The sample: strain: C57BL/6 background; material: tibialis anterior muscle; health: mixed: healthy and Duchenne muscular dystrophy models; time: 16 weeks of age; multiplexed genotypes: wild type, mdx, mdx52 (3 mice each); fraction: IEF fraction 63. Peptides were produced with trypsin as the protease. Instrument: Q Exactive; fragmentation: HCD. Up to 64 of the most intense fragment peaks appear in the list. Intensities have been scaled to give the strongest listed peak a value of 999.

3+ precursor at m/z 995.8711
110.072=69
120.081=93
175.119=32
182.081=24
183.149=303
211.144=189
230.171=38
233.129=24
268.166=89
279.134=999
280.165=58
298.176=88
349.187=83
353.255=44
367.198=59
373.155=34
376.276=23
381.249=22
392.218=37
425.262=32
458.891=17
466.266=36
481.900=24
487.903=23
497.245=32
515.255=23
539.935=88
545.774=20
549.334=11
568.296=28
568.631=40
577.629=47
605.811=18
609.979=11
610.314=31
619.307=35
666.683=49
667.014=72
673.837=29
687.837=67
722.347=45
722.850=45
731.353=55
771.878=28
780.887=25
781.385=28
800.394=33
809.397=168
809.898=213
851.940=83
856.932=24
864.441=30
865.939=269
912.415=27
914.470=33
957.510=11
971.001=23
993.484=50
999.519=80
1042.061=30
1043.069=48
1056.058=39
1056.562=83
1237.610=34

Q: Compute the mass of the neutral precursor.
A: By the relation M = (m/z − 1.00728) × 3, M is 2984.591 Da.

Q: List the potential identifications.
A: [TMT6plex]-YRGEEEPFHSVGLPIGLPLSSVIPY
Reliability: 0.99

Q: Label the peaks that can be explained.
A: 110.072: immonium H; 120.081: immonium F; 182.081: y1; 183.149: LP-28 internal; 211.144: LP internal; 230.171: cleaved tag; 268.166: GLP internal; 279.134: y2; 280.165: PLS-18 internal; 298.176: PLS internal; 381.249: GLPI internal; 392.218: y3; 497.245: b6^2+; 545.774: b7^2+; 549.334: b2; 619.307: b8^2+; 687.837: b9^2+; 722.347: b10-18^2+; 722.850: b10-18^2+ isotope; 731.353: b10^2+; 771.878: b11-18^2+; 780.887: b11^2+; 781.385: b11^2+ isotope; 800.394: b12-18^2+; 809.397: b12^2+; 809.898: b12^2+ isotope; 856.932: b13-18^2+; 864.441: b5; 865.939: b13^2+; 914.470: b14^2+; 971.001: b15^2+; 993.484: b6; 999.519: b16^2+; 1056.058: b17^2+; 1056.562: b17^2+ isotope; 1237.610: b8